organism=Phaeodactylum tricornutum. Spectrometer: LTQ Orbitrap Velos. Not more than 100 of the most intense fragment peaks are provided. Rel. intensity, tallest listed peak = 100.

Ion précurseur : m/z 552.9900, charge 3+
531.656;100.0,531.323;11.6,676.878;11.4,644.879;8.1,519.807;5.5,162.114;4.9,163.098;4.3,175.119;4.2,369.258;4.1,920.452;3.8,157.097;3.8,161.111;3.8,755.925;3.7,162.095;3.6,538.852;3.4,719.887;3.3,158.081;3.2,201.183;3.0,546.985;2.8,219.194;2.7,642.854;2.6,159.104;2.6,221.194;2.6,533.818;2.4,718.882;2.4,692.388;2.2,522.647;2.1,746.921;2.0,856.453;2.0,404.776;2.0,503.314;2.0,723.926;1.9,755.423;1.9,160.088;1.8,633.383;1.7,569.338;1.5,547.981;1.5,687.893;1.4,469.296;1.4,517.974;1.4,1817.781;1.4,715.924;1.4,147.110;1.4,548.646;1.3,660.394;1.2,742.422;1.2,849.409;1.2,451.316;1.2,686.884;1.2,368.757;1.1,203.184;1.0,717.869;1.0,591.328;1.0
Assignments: no ion series assigned
Candidates, best first: unidentified
Neutral mass: 1655.948 Da